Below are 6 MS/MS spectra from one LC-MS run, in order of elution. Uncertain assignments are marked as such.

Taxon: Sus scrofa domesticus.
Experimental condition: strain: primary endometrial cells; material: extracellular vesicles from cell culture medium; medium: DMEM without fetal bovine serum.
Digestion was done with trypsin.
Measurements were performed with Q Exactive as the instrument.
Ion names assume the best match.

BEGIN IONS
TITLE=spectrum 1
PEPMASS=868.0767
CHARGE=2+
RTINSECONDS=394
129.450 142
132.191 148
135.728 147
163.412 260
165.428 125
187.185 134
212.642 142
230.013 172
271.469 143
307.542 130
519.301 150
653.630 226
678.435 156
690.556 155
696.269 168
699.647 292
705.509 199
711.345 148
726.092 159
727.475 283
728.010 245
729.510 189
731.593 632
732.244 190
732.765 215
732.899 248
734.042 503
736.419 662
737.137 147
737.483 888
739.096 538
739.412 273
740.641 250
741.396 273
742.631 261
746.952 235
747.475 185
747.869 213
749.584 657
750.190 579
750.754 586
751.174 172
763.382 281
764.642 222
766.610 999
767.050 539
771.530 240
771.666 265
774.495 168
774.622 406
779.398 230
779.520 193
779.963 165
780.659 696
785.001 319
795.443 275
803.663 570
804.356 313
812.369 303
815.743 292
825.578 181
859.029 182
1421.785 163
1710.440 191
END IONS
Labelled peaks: none
Peptide: none found
Observed mass: 1734.139 Da

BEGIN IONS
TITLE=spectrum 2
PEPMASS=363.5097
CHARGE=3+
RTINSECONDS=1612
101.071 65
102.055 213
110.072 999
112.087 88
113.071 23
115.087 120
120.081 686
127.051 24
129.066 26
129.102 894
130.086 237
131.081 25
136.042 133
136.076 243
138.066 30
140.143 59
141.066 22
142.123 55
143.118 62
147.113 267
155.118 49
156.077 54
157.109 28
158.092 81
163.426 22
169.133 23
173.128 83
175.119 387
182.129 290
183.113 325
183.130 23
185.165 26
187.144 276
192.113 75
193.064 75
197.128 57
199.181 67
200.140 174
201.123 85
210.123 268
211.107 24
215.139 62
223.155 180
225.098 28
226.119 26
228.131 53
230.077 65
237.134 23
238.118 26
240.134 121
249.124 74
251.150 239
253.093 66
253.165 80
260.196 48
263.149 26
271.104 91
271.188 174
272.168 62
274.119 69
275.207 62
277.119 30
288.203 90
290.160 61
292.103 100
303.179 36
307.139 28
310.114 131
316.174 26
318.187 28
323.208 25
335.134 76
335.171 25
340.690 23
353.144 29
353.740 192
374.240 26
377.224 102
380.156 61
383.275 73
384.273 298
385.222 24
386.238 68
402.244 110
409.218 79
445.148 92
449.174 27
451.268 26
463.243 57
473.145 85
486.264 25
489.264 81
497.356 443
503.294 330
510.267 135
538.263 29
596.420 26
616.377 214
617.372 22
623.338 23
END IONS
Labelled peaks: none
Peptide: unknown
Observed mass: 1087.507 Da

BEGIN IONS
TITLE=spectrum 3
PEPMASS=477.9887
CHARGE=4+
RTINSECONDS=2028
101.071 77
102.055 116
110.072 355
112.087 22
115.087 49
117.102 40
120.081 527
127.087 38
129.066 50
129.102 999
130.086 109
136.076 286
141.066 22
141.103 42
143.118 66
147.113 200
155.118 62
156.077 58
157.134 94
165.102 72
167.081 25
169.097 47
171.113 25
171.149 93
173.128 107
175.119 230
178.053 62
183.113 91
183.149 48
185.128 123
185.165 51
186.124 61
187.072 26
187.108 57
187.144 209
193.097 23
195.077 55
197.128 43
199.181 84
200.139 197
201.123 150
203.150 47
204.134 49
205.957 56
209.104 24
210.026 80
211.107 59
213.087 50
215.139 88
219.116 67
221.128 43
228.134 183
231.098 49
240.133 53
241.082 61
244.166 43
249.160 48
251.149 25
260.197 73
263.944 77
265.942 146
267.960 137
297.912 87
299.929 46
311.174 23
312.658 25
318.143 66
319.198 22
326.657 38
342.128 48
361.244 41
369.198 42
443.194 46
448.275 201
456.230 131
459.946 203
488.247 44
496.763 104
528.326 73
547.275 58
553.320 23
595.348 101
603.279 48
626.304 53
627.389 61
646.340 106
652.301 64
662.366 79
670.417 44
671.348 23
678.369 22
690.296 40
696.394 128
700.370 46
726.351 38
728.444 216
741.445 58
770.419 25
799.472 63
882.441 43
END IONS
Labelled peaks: 175.119 [y1 +R], 369.198 [y3 +GH], 456.230 [y4 +S], 690.296 [y6 +SM(+15.99)], 726.351 [y13^2], 652.301 [b6], 326.657 [b6^2], 496.763 [b9^2 +IIN], 318.143 [b6-17^2], 488.247 [b9-17^2], 110.072 [Imm-H], 112.087 [Imm-R-17]
Peptide: KVDDGHIININSM(+15.99)SGHR
Confidence: favoured
Could also be: none in contention
Observed mass: 1907.926 Da

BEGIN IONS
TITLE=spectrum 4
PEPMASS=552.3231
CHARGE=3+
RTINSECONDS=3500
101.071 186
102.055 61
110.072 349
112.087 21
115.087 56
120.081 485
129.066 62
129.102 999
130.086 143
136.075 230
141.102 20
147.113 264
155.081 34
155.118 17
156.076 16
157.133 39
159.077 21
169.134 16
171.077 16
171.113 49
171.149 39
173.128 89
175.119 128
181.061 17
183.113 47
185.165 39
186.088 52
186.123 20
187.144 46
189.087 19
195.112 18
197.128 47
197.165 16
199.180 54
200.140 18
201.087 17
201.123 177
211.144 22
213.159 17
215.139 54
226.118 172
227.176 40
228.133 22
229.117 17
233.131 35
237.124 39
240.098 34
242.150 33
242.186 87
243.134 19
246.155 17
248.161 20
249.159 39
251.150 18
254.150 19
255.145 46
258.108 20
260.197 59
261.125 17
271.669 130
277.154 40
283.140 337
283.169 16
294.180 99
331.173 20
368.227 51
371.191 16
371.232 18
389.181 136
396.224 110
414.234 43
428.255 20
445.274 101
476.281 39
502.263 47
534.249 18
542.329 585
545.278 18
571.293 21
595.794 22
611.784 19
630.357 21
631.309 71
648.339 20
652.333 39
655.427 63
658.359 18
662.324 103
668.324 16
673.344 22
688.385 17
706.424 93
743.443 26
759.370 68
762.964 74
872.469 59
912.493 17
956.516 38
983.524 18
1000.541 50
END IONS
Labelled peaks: 147.113 [y1 +K], 260.197 [y2 +L], 445.274 [y4 +GQ], 542.329 [y5 +P], 271.669 [y5^2], 242.186 [b2 +LK], 630.357 [b5 +PQY], 743.443 [b6 +L], 1000.541 [b8 +EQ], 129.102 [y1-18], 130.086 [y1-17], 371.232 [y3-17], 428.255 [y4-17], 983.524 [b8-17], 283.140 [internal PGQ], 371.191 [internal LEQ], 389.181 [internal PQY], 396.224 [internal QLPG], 502.263 [internal PQYL], 631.309 [internal PQYLE], 759.370 [internal PQYLEQ], 101.071 [Imm-Q], 102.055 [Imm-E], 136.075 [Imm-Y]
Peptide: LKPQYLEQLPGQLK
Confidence: probable
Could also be: none in contention
Bonds covered: 8 of 13
Observed mass: 1653.947 Da
Residues whose order the peaks leave open: L1-K2, P3-Y5, E7-Q8, G11-Q12

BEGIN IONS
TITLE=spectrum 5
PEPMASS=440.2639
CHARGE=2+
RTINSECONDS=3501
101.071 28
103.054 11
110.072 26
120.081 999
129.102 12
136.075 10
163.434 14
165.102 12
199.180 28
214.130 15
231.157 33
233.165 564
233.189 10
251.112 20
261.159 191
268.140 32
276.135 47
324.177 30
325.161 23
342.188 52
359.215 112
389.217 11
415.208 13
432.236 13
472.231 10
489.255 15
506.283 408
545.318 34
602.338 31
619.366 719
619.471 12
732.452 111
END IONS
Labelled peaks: none
Peptide: no confident match
Observed mass: 878.513 Da

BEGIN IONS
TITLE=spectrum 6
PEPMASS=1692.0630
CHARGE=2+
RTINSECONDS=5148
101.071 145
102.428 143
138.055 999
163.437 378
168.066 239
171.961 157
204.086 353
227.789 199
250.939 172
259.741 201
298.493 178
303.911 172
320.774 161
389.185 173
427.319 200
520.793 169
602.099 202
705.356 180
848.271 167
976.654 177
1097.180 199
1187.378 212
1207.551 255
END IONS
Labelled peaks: none
Peptide: none found
Observed mass: 3382.111 Da